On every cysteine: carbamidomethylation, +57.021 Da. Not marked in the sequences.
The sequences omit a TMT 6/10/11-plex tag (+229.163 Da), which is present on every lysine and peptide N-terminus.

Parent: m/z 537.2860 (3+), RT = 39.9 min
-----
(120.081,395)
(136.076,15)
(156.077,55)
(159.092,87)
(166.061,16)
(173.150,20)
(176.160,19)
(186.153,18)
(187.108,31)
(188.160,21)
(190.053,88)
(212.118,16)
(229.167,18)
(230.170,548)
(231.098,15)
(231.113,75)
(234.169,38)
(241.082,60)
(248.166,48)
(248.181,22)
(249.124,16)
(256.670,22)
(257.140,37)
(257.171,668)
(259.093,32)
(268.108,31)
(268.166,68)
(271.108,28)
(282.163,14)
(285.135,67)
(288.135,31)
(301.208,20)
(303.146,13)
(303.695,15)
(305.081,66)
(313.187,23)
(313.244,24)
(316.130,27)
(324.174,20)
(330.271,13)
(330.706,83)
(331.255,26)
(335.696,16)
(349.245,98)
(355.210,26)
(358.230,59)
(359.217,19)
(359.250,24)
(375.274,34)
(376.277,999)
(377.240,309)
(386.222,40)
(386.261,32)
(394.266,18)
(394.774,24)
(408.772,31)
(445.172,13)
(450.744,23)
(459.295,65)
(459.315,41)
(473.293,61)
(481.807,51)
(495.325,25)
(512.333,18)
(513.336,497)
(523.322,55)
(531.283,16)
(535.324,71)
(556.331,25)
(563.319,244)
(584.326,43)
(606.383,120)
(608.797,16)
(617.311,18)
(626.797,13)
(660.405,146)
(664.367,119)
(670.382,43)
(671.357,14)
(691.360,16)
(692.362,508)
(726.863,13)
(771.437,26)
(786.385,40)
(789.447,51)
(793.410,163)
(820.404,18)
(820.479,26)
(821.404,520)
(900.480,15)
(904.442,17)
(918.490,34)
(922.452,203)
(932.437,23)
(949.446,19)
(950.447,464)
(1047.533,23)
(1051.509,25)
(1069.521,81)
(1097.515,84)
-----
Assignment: FWEEEFHK (high, 99%)
Precursor error: +1.2 ppm
Intensity explained: 78%
Precursor neutral mass: 1608.836 Da
Order not shown by the fragments: none
Peak identities: {"Imm-F": 120.081, "Imm-W": 159.092, "intact tag": 230.170, "EE-CO internal": 231.098, "EE-H2O internal": 241.082, "FH-CO internal": 257.140, "y2(2+)": 257.171, "EE internal": 259.093, "FH internal": 285.135, "WE-CO internal": 288.135, "WE internal": 316.130, "y3(2+)": 330.706, "a1": 349.245, "y1-NH3": 359.250, "y1": 376.277, "b1": 377.240, "y4-H2O(2+)": 386.222, "WEE internal": 445.172, "y5-H2O(2+)": 450.744, "y2-H2O": 495.325, "y2": 513.336, "parent-H2O(3+)": 531.283, "a2": 535.324, "b2": 563.319, "y7(2+)": 617.311, "y3": 660.405, "a3": 664.367, "b3": 692.362, "y4-H2O": 771.437, "y4": 789.447, "a4": 793.410, "b4": 821.404, "y5-H2O": 900.480, "y5": 918.490, "a5": 922.452, "b5-H2O": 932.437, "b5": 950.447, "y6": 1047.533, "a6": 1069.521, "b6": 1097.515}

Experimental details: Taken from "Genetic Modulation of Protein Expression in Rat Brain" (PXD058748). The biological source of the sample is Rattus norvegicus. Recorded for this sample: material: whole brain. The peptides result from digestion with trypsin. The instrument was Orbitrap Fusion, and the fragmentation method was HCD.